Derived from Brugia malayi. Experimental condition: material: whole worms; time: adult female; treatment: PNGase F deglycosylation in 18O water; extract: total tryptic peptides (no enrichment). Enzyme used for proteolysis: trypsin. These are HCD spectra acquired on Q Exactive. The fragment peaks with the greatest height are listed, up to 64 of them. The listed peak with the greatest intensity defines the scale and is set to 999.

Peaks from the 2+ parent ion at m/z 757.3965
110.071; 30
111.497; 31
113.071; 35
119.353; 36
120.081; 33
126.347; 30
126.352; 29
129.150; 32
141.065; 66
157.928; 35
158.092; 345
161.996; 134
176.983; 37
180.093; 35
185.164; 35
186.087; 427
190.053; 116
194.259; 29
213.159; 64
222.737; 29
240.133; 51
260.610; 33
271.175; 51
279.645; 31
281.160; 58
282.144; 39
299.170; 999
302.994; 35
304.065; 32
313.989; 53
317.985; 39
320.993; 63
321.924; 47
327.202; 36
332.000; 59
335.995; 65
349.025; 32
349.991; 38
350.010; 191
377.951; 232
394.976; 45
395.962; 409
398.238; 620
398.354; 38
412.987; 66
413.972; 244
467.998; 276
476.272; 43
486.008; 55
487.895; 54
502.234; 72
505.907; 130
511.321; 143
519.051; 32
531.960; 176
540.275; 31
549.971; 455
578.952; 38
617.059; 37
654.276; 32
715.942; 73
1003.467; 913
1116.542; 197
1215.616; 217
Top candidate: NAIVIPSDNNSEIK
Certainty: 0.90
Competing matches: none close
Elemental formula: C64H108N18O24 | Monoisotopic mass: 1512.7784 Da | Intensity explained: 52% | Backbone bonds with an ion: 5 of 13 | Protein's organism: Brugia malayi | Precursor neutral mass: 1512.778 Da | Residues the ladder does not order: N1-A2, P6-N10, S11-K14
Annotation: 476.272 = y_4, 1003.467 = y_9, 502.234 = y_9²⁺, 1116.542 = y_10, 1215.616 = y_11, 186.087 = b_2, 299.170 = b_3, 398.238 = b_4, 511.321 = b_5, 281.160 = b_3-H2O, 282.144 = b_3-NH3, 158.092 = a_2, 271.175 = a_3, 185.164 = int. IV-CO, 213.159 = int. IV